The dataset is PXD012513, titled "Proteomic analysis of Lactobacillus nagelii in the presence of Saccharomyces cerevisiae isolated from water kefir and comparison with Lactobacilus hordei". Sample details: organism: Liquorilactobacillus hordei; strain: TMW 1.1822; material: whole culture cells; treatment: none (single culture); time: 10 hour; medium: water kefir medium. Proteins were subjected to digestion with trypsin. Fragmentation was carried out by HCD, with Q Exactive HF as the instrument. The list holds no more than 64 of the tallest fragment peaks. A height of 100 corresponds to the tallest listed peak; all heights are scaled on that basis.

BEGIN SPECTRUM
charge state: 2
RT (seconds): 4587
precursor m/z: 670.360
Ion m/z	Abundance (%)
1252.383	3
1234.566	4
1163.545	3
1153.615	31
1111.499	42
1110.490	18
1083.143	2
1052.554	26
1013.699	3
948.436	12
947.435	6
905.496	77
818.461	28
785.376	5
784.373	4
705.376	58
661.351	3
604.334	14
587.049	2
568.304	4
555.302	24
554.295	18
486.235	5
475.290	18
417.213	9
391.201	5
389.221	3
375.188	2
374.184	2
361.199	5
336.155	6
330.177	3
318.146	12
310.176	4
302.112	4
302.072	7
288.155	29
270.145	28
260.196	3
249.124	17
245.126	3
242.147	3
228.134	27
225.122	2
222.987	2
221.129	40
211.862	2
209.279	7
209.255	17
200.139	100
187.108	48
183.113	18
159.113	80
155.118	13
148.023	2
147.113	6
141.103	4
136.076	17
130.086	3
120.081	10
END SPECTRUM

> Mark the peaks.
- 147.11: y1 +K
- 260.20: y2 +L
- 475.29: y4 +SQ
- 604.33: y5 +E
- 705.38: y6 +T
- 818.46: y7 +I
- 905.50: y8 +S
- 1052.55: y9 +F
- 1153.62: y10 +T
- 187.11: b2 +SV
- 288.16: b3 +T
- 130.09: y1-NH3
- 568.30: y10-H2O^2
- 270.15: b3-H2O
- 417.21: b4-H2O
- 159.11: a2
- 661.35: parent-H2O^2
- 221.13: int TF-CO
- 249.12: int TF
- 318.15: int TFS-H2O
- 336.16: int TFS
- 120.08: F immonium

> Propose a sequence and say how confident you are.
SVTFSITESQLK
Reliability: 99%

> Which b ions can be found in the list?
b2 and b3.

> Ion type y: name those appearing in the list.
y1, y2, y4, y5, y6, y7, y8, y9 and y10.

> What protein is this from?
Uncharacterized protein (BSQ50_11800, A0A3Q8CI07, Liquorilactobacillus nagelii), residues 46 to 57.

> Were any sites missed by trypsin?
None present.